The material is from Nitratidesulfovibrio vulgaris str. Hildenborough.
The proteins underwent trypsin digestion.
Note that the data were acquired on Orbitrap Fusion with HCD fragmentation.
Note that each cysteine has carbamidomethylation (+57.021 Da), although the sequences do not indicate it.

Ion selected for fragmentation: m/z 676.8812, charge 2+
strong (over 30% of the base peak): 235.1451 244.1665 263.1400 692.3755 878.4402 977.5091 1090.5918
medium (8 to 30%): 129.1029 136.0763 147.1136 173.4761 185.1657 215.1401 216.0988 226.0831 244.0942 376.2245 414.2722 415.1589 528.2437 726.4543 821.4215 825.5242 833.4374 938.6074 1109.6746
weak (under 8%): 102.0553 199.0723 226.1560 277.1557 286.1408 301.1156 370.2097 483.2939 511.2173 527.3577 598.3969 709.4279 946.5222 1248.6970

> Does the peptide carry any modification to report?
None.

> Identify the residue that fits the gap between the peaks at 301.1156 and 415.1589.
Observed 114.0433, residue mass 114.0429, matched to asparagine (N).

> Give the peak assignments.
147.1136,y1
244.1665,y2
414.2722,y4
527.3577,y5
598.3969,y6
726.4543,y7
825.5242,y8
938.6074,y9
1109.6746,y11
244.0942,b2
301.1156,b3
415.1589,b4
528.2437,b5
129.1029,y1-H2O
226.1560,y2-H2O
709.4279,y7-NH3
226.0831,b2-H2O
511.2173,b5-NH3
216.0988,a2
370.2097,internal-QAIG
102.0553,immonium E

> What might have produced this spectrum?
1. NEGNLVQAIGIPK - confident, 99%
Probable second peptide in the scan: VYLVGEPSVSFR (2+), giving b2 263.1400, b3 376.2245, y6 692.3755, y7 821.4215, y8 878.4402, y9 977.5091, y10 1090.5918